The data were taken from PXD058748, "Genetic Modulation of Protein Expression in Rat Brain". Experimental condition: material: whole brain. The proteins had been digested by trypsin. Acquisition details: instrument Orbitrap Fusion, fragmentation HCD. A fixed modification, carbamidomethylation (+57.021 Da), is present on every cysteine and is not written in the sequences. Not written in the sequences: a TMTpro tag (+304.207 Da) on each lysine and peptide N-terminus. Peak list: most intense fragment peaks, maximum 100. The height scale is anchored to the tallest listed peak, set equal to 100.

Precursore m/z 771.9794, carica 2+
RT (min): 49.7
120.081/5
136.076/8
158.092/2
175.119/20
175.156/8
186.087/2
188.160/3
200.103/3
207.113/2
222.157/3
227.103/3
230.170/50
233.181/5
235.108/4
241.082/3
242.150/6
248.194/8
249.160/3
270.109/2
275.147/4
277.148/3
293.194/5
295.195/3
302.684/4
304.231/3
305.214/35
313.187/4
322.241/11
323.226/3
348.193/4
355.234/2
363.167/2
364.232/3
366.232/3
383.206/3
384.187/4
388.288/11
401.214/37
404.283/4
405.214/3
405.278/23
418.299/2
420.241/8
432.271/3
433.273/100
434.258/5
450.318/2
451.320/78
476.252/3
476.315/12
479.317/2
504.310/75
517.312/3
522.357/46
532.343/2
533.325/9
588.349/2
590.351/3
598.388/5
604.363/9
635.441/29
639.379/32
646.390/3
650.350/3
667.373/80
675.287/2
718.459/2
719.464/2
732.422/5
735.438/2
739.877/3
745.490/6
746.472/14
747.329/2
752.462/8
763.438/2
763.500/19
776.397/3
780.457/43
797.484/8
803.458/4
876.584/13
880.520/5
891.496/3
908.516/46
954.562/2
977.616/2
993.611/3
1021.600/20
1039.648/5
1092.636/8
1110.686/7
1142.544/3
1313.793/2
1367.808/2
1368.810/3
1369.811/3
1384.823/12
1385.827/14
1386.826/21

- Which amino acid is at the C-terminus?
  K (lysine).

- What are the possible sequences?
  {"QAYIQLAK": "99%"}

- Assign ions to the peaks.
  immonium Y at 136.08 | internal-AY-CO at 207.11 | internal-AY at 235.11 | internal-IQ at 242.15 | tag ion at 305.21 | internal-QLA at 313.19 | internal-AYI at 348.19 | internal-IQL at 355.23 | internal-YIQ at 405.21 | a1 at 405.28 | b1 at 433.27 | y1 at 451.32 | internal-AYIQ at 476.25 | a2 at 476.32 | b2 at 504.31 | y2 at 522.36 | y3 at 635.44 | a3 at 639.38 | b3-NH3 at 650.35 | b3 at 667.37 | y4-H2O at 745.49 | y4-NH3 at 746.47 | a4 at 752.46 | b4-NH3 at 763.44 | y4 at 763.50 | b4 at 780.46 | y5 at 876.58 | a5 at 880.52 | b5-NH3 at 891.50 | b5 at 908.52 | a6 at 993.61 | b6 at 1021.60 | y6 at 1039.65 | b7 at 1092.64 | y7 at 1110.69

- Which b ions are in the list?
  b1, b2, b3, b4, b5, b6 and b7.

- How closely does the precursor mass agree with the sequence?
  By calculation the m/z is 771.9786, which means an error of +1.0 ppm.